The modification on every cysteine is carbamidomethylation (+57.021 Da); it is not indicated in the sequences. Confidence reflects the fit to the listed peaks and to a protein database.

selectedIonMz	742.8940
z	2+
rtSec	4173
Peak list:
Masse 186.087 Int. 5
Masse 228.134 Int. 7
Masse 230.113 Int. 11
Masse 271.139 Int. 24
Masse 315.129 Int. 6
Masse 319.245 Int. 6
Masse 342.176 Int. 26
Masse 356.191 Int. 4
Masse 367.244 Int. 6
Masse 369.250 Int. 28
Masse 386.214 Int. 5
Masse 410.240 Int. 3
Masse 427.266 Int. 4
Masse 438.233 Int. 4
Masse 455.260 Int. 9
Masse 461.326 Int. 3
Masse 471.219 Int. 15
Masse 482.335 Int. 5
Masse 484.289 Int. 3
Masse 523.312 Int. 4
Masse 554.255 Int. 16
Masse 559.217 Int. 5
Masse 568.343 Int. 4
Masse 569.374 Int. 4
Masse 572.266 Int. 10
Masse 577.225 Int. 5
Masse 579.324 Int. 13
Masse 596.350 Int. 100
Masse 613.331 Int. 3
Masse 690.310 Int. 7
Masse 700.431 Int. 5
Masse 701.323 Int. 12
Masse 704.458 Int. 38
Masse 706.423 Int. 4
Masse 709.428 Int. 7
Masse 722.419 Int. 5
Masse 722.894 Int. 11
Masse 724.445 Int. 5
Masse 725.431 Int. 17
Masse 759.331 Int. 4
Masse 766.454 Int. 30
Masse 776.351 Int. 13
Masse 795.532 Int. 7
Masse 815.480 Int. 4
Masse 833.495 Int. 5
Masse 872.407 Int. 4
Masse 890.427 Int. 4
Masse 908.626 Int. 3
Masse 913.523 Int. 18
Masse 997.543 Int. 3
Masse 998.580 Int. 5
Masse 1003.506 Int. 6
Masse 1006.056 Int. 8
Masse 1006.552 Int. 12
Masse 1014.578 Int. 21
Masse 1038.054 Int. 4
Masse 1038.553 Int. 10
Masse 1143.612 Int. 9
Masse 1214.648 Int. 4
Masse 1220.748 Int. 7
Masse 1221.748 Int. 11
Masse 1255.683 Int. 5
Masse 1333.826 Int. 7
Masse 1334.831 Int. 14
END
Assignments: y5 596.350, y7 766.454, b3 342.176, b2 271.139, y9 1014.578, y8 913.523, b5-H2O 554.255, b4 471.219, y5-NH3 579.324, b7 776.351, b6-H2O 701.323, y2 230.113, b5 572.266, y10 1143.612, y6 709.428, internal-PLR 367.244, internal-NAE 315.129, b11 1255.683, y3 386.214, internal-NA 186.087, b7-NH3 759.331, b8-NH3 872.407, y11 1214.648, y9-NH3 997.543
Possible peptides:
1. (carb)-LNAETFGIPLRPN | 99%
Chemical formula: C66H105N19O20 | Theoretical neutral mass: 1483.7783 Da | Mass error: -3.3 ppm | Matched intensity: 55% | Measured neutral mass: 1483.773 Da

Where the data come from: Taxonomy: Homo sapiens. The sample: strain: BT-474; material: cultured breast cancer cells; extract: full proteome, hydrophilic strong anion exchange fractionation; fraction: 5. Precursor fragmentation: HCD.